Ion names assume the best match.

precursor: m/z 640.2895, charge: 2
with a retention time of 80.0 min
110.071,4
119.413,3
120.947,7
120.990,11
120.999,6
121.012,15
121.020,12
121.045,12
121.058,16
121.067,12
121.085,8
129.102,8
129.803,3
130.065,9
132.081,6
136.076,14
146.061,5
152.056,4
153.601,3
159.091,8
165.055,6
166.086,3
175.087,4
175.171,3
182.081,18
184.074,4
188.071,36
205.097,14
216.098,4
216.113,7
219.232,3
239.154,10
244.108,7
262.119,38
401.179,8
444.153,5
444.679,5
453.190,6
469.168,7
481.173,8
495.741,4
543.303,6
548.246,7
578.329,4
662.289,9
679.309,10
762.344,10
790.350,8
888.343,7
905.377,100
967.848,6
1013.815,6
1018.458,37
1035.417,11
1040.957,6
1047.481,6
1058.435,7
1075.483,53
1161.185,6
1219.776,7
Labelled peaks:
205.097  y1
262.119  y2
401.179  b3
548.246  b4
662.289  b5
790.350  b6
905.377  b7
453.190  b7 2+
1018.458  b8
1075.483  b9
244.108  y2-H2O
888.343  b7-NH3
444.679  b7-NH3 2+
1047.481  a9
159.091  immonium W
First choice: REDFNQDIGW
Match probability: 99%
Mods: none | Calculated mass: 1278.5629 Da | Precursor error: +1.2 ppm | Explained intensity: 46% | Bond coverage: 7 of 9 | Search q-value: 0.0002 | Protein match: PWWP domain-containing DNA repair factor 3A (PWWP3A, Q2TAK8) | Protein positions: 478-487 | Taxon: Homo sapiens | Neutral mass: 1278.564 Da | Order taken from the database: R1-D3

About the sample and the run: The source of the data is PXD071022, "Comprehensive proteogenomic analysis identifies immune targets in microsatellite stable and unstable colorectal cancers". Taxon: Homo sapiens. The sample: material: primary tumor tissue (colon); clinical group: colorectal signet ring cell carcinoma; extract: HLA class I peptides (W6/32 immunoprecipitation). The spectra come from peptides that were not subjected to protease digestion. MS instrument: Orbitrap Ascend.